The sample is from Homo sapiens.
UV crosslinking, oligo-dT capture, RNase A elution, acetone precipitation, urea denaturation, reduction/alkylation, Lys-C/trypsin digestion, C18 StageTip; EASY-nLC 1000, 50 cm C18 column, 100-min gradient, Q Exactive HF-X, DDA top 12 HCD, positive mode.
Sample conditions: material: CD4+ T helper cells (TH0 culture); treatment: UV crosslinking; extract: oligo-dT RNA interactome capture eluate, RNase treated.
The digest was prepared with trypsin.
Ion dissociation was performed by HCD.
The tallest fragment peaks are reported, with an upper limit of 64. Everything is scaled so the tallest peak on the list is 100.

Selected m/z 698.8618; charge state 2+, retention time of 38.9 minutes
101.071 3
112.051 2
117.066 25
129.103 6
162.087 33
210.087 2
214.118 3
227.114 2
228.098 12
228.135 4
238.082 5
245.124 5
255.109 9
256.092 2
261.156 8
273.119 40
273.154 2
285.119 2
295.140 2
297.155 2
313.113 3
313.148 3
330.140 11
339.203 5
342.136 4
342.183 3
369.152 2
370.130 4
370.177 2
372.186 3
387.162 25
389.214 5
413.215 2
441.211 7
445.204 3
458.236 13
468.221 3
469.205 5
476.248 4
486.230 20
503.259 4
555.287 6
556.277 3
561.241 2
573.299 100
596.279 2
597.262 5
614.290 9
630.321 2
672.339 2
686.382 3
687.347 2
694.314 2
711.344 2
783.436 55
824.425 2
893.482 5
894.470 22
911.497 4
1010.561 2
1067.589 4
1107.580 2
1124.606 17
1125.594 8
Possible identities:
1. (cam)-SQGGVQPIPSQGGK 50%
Peak labels: immonium Q 101.071, a1 117.066, y1-18 129.103, int. GGV 214.118, int. VQ 228.135, a2 245.124, b2-18 255.109, b2-17 256.092, y3 261.156, b2 273.119, int. PSQ-18 295.140, b3-17 313.113, int. PSQ 313.148, b3 330.140, int. QPI 339.203, b4-18 369.152, y4-17 372.186, b4 387.162, y4 389.214, y5-18 458.236, b5-18 468.221, b5-17 469.205, y5 476.248, b5 486.230, y6-18 555.287, y6-17 556.277, y6 573.299, b6-18 596.279, b6-17 597.262, b6 614.290, y7 686.382, b7-17 694.314, b7 711.344, y8 783.436, b8 824.425, y9-18 893.482, y9-17 894.470, y9 911.497, y10 1010.561, y11 1067.589, y12-17 1107.580, y12 1124.606